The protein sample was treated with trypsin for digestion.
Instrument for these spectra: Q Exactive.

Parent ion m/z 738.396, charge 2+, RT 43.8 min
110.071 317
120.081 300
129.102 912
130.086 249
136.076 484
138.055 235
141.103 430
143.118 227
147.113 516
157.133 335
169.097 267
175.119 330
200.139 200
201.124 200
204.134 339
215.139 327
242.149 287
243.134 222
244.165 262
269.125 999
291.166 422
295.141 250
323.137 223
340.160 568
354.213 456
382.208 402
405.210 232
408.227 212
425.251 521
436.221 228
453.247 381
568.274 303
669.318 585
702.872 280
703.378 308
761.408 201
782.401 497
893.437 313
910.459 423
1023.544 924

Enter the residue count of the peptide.
Length: 14 residues.

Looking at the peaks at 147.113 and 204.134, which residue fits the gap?
The spacing of 57.021 matches glycine (G), whose residue mass is 57.021.

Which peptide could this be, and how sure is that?
APGNILQITYNSGK [very high, 99%]

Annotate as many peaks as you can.
129.10 [y1-H2O] | 130.09 [y1-NH3] | 136.08 [Imm-Y] | 141.10 [a2] | 147.11 [y1] | 169.10 [b2] | 204.13 [y2] | 215.14 [internal-IT] | 242.15 [internal-LQ] | 269.13 [internal-PGN] | 291.17 [y3] | 323.14 [b4-NH3] | 340.16 [b4] | 382.21 [internal-PGNI] | 405.21 [y4] | 425.25 [a5] | 436.22 [b5-NH3] | 453.25 [b5] | 568.27 [y5] | 669.32 [y6] | 702.87 [y13++] | 703.38 [y13++ isotope] | 782.40 [y7] | 893.44 [y8-NH3] | 910.46 [y8] | 1023.54 [y9]

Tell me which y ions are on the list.
y1, y2, y3, y4, y5, y6, y7, y8, y9 and y13.

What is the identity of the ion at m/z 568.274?
m/z 568.274 = y5; the last 5 residues (YNSGK), charge 1+.

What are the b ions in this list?
b2, b4 and b5.